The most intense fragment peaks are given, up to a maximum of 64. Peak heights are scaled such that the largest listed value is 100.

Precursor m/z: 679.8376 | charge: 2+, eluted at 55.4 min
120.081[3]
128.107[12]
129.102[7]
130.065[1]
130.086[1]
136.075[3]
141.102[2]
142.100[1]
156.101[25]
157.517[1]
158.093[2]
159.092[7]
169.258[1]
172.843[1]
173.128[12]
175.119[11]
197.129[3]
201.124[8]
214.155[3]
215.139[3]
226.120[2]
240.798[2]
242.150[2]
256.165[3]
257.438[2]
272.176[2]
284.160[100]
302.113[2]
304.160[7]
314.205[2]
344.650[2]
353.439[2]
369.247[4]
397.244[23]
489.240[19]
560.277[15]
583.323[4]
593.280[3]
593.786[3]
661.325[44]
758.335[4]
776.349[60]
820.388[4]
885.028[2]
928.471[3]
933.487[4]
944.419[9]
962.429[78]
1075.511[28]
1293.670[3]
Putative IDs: {"(ac)-LQLWDTAGQER": 0.30, "(ac)-LQIWDTAGQER": 0.30, "(ac)-IQLWDTAGQER": 0.30, "(ac)-IQIWDTAGQER": 0.10}
Precursor neutral mass: 1357.661 Da
Peak identities (top candidate):
128.107 a1
156.101 b1
158.093 y1-NH3
159.092 imm(W)
175.119 y1
214.155 int QL-CO
242.150 int QL
256.165 a2
284.160 b2
302.113 int WD
304.160 y2
369.247 a3
397.244 b3
489.240 y4
560.277 y5
583.323 b4
593.280 y10-H2O(2+)
593.786 y10-H2O(2+) iso1
661.325 y6
758.335 y7-H2O
776.349 y7
944.419 y8-H2O
962.429 y8
1075.511 y9

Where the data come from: The sample under study is from Homo sapiens. How were the ions fragmented? By HCD.